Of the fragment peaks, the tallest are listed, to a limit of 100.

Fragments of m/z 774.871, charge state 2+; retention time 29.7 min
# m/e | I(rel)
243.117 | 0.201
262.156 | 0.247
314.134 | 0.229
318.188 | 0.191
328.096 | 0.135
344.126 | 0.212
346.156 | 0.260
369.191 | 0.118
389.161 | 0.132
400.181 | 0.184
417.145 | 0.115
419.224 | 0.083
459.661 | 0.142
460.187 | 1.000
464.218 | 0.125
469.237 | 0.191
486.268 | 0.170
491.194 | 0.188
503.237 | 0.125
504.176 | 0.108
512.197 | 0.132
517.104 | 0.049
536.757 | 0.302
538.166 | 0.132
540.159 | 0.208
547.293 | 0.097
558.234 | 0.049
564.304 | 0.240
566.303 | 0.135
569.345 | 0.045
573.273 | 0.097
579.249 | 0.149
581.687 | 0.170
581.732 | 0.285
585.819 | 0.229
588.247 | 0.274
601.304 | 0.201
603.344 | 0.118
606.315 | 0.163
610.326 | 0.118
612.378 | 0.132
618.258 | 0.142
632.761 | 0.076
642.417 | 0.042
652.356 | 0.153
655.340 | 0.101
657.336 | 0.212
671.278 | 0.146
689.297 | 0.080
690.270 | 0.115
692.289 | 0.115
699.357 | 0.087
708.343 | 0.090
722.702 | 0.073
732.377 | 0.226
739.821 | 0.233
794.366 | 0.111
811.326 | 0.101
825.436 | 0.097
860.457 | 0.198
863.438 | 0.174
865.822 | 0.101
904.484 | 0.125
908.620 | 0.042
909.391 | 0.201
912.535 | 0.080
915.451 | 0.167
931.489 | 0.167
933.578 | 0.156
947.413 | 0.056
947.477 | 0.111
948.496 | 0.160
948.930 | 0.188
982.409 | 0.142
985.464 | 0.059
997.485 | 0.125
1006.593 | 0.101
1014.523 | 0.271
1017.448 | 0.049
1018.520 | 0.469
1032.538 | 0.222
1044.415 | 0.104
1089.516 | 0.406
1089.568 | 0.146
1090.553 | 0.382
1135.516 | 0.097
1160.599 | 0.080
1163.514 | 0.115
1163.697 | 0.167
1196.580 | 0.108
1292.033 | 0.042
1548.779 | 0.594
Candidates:
* ADMAAAASQEVELSR (prob. 99%)
Monoisotopic mass: 1547.7250 Da; Share of listed intensity explained: 22%; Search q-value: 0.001; Source protein: TonB accessory protein exbB (exbB, A0A0H3CAE9); Organism: Caulobacter vibrioides; Termini: one end was not made by the enzyme
Peaks accounted for: 262.156 = y2, 460.187 = b5, 486.268 = y4-H2O, 536.757 = y10-NH3^2+, 603.344 = y5, 671.278 = b8-H2O, 689.297 = b8, 732.377 = y6, 860.457 = y7, 947.477 = y8, 1018.520 = y9, 1089.568 = y10, 1160.599 = y11

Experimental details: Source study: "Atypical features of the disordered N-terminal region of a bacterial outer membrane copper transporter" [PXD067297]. This one is from Caulobacter vibrioides NA1000. Sample details: strain: NA1000; medium: PYE. Cleaved with trypsin. Tandem mass spectra were obtained on timsTOF Pro.